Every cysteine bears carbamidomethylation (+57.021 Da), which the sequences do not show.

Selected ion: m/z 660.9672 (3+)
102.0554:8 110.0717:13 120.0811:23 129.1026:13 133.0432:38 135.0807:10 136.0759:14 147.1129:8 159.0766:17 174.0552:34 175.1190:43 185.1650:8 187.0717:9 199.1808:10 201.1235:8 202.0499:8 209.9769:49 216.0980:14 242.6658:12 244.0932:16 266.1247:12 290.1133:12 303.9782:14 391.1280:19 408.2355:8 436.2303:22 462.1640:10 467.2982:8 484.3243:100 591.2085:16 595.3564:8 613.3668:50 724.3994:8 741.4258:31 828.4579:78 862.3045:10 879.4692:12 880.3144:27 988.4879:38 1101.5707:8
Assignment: DAGM[Oxidation]AEAW[Dioxidation]LCSQEPLVR - 90%
Chemical formula: C82H129N23O30S2; Matched intensity: 69%; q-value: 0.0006; Protein match: Spectrin beta chain (Sptbn2, Q68FG2); Precursor neutral mass: 1979.880 Da; Order not shown by the fragments: D1-A2, A7-W8, P14-V16
Marked peaks:
m/z 102.0554: imm. E
m/z 133.0432: imm. C(cam)
m/z 159.0766: a2+
m/z 175.1190: y1+
m/z 187.0717: b2+
m/z 216.0980: a3+
m/z 242.6658: y4++
m/z 244.0932: b3+
m/z 290.1133: internal AW[Dioxidation]
m/z 391.1280: b4+
m/z 462.1640: b5+
m/z 467.2982: y4-NH3+
m/z 484.3243: y4+
m/z 591.2085: b6+
m/z 595.3564: y5-H2O+
m/z 613.3668: y5+
m/z 724.3994: y6-NH3+
m/z 741.4258: y6+
m/z 828.4579: y7+
m/z 862.3045: b8-H2O+
m/z 880.3144: b8+
m/z 988.4879: y8+
m/z 1101.5707: y9+

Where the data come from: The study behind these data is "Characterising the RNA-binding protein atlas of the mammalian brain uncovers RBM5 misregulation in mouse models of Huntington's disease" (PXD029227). The analysed material came from Mus musculus. Brain hemispheres were dissociated to single cells, UV254-cross-linked or not, lysed in GndHCl and LysC-digested. Lysates were pre-cleared with empty beads (some samples), pulled down with oligo(dT), RNase-treated and trypsin-digested. Peptides were desalted on SCX/C18 StageTips and run by nanoLC-MS/MS on a Q Exactive HF with HCD DDA top12. The peptides come from proteins digested with trypsin. Fragmented using HCD.